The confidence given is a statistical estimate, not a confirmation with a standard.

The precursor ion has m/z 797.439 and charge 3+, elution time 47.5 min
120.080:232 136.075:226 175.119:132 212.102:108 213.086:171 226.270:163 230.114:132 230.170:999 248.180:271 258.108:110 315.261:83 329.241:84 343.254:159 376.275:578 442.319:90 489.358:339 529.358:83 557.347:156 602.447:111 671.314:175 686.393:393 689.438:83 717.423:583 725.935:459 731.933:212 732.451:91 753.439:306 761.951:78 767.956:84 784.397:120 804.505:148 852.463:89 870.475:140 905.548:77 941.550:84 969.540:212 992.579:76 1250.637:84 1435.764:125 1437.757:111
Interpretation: (+229.16)-VK(+100.02)EPSVQEATSTSDILK(+229.16)
Posterior probability: 90%
Molecular formula: C98[13C]8H178N22[15N]2O37; Bond coverage: 11 of 16; Source protein: Serine/arginine repetitive matrix protein 1 (SRRM1, Q8IYB3); Location: 230-246; Order taken from the database: P4-S5, Q7-T10, S13-D14
Assigned peaks: 230.170 (cleaved tag), 376.275 (y1), 686.393 (b3), 489.358 (y2), 969.540 (b6), 557.347 (b2), 804.505 (y5), 870.475 (b5), 602.447 (y3), 852.463 (b5-H2O), 329.241 (b1), 941.550 (a6), 529.358 (a2), 905.548 (y6), 992.579 (y7)

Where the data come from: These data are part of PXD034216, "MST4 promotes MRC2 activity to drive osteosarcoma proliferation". In terms of species, the sample is from Homo sapiens. Conditions of this sample: strain: SaOS-2; material: osteosarcoma cells; tmt mix: MST4 overexpression and empty vector control, three replicates each. Digested with trypsin. Acquisition: HCD on Orbitrap Fusion.